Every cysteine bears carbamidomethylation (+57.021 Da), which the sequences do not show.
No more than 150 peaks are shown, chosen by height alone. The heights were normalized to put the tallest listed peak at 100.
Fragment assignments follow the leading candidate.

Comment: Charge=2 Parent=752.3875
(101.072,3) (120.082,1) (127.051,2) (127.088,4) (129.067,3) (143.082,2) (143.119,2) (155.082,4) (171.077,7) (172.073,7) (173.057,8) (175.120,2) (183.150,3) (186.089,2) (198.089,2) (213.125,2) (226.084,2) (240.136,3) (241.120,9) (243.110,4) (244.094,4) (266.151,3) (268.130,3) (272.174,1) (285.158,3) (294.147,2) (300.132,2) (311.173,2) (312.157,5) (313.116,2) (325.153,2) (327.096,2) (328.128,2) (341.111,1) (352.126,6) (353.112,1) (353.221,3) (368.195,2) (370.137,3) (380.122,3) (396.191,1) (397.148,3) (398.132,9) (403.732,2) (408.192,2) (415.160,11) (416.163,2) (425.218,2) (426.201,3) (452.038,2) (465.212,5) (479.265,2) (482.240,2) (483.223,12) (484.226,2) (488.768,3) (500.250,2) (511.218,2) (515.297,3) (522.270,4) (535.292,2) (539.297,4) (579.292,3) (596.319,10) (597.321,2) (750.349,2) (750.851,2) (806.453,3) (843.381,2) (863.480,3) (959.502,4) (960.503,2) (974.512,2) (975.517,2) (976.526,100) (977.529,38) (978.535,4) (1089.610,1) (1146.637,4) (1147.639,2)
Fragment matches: [(175.120, "y1 +R"), (272.174, "y2 +P"), (539.297, "y5 +PP(+15.99)G"), (596.319, "y6 +G"), (806.453, "y8 +PI"), (403.732, "y8^2+"), (863.480, "y9 +G"), (976.526, "y10 +P(+15.99)"), (488.768, "y10^2+"), (1089.610, "y11 +I"), (1146.637, "y12 +G"), (173.057, "b2 +DG"), (244.094, "b3 +A"), (415.160, "b5 +NG"), (425.218, "y4-17"), (522.270, "y5-17"), (579.292, "y6-17"), (959.502, "y10-17"), (226.084, "b3-18"), (341.111, "b4-17"), (397.148, "b5-18"), (398.132, "b5-17"), (511.218, "b6-17"), (101.072, "GA-28 internal"), (127.088, "GP-28 internal"), (129.067, "GA internal"), (143.082, "P(+15.99)G-28 internal"), (155.082, "GP internal"), (171.077, "P(+15.99)G internal"), (172.073, "NG internal"), (186.089, "AN internal"), (243.110, "GAN internal"), (268.130, "P(+15.99)GP internal"), (285.158, "NGI internal"), (300.132, "GANG internal"), (325.153, "GPP(+15.99)G internal"), (535.292, "P(+15.99)GPIGP internal"), (416.163, "b5 isotope"), (597.321, "y6 isotope"), (960.503, "y10-17 isotope"), (977.529, "y10 isotope"), (978.535, "y10 2nd isotope"), (1147.639, "y12 isotope")]
Top hit: DGANGIP(+15.99)GPIGPP(+15.99)GPR
Match confidence: favoured
Measured neutral mass: 1502.760 Da

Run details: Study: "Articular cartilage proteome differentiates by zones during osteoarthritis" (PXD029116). Sampled organism(s): Homo sapiens. Experimental condition: material: articular cartilage; extract: middle zone. Digested with trypsin. Spectra from Q Exactive.